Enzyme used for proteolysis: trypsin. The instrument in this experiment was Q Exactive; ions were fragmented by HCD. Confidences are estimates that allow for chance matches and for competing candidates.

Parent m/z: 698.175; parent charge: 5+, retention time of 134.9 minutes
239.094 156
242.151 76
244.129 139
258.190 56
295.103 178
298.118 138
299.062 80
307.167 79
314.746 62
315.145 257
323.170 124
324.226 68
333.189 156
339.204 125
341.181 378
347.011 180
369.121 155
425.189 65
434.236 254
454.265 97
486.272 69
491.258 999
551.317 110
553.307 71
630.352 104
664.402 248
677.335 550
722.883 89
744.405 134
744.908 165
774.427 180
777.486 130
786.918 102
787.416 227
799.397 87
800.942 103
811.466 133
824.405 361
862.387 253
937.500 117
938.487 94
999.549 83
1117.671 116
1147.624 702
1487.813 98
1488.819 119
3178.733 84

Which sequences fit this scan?
NKKQFQPQLFGQQWQLPDKPLLFWGTGTR (near certain)

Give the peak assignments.
mz,ion
242.151,internal-QL
244.129,internal-DK
315.145,internal-QW
324.226,internal-PLL
333.189,y3
339.204,internal-PQL
341.181,internal-PDK
434.236,y4
454.265,internal-LPDK
486.272,internal-PQLF
491.258,y5
551.317,internal-PDKPL
630.352,b10++
664.402,internal-PDKPLL
677.335,y6
722.883,b12++
744.405,y13++
744.908,y13++ isotope
774.427,b6
786.918,b13++
800.942,y14++
824.405,y7
937.500,y8
999.549,b8
1147.624,y10
1487.813,y13
1488.819,y13 isotope

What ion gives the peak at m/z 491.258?
m/z 491.258 = y5; the last 5 residues (GTGTR), charge 1+.

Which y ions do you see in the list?
y3, y4, y5, y6, y7, y8, y10, y13 and y14.